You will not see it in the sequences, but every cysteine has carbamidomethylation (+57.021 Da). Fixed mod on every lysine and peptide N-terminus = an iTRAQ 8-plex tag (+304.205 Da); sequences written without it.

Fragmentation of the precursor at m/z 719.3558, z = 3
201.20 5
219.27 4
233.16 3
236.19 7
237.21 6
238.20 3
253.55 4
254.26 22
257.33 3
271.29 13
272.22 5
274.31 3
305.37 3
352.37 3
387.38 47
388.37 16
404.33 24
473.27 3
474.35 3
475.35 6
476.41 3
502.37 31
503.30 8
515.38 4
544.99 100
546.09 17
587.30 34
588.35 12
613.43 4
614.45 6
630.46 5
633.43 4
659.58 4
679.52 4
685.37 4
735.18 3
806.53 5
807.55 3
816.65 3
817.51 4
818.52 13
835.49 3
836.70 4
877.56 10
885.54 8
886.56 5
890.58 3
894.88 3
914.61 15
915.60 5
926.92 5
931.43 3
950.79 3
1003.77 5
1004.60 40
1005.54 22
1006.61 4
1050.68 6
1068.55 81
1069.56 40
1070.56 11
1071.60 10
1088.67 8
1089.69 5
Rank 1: VATTEM[+15.9949]DPRW[+31.9898]DDLVR
Assignment confidence: highly likely, 90%
Elemental formula: C84[13C]7H146N25[15N]O32S
Intensity explained: 54%
Backbone bonds with an ion: 8 of 14
From protein: RCG25289 (Epm2aip1, A6I3J2)
Protein positions: 587-601
Precursor neutral mass: 2155.046 Da
Residues the ladder does not order: T3-E5, M6-D7, P8-R9, W10-D11, V14-R15
Fragment annotation: y8++ (544.99), b7 (1068.55), y3 (387.38), b7 isotope (1069.56), y4 (502.37), b1 (404.33), y3 isotope (388.37), y6-NH3 (818.52), b12++ (885.54), y4 isotope (503.30), y8 (1088.67), b2 (475.35), y8 isotope (1089.69), b5 (806.53), y6-H2O (817.51), y6 (835.49), b5 isotope (807.55), y2 (274.31)

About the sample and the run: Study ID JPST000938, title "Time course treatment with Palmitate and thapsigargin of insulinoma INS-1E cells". The sample was obtained from Rattus rattus. Conditions of this sample: material: INS-1E insulinoma cells; strain: INS-1E. The protein sample was treated with trypsin for digestion. Mass spectrometer: LTQ Orbitrap Velos. Fragmentation method: CID. Fragment tolerance: 0.5 m/z.